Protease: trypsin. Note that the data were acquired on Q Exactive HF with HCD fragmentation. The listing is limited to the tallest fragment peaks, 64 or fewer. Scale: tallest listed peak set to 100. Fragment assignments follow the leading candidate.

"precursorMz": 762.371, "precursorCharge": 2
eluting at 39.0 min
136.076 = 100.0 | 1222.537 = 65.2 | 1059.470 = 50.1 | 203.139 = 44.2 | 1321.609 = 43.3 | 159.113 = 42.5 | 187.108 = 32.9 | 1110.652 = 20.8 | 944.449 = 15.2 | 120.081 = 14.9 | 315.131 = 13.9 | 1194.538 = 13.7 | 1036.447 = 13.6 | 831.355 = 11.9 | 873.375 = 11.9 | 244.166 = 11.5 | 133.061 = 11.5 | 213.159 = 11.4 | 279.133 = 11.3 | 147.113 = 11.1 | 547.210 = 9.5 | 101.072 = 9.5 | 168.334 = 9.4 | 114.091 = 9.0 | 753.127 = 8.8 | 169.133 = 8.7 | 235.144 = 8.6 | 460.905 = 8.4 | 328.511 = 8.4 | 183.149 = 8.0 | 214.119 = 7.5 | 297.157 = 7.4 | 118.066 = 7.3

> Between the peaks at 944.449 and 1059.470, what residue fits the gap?
The gap is 115.021, which matches aspartate (D), residue mass 115.027.

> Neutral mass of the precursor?
Using (m/z − 1.00728) × 2, the mass is 1522.727 Da.

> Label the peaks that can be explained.
immonium Q	101.072
immonium Y	136.076
a2	159.113
b2	187.108
y2	203.139
int. VI	213.159
b7	831.355
b8	944.449
b9	1059.470
a10	1194.538
b10	1222.537
b11	1321.609

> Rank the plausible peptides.
SVYSQEHLDYVIA
Certainty: near certain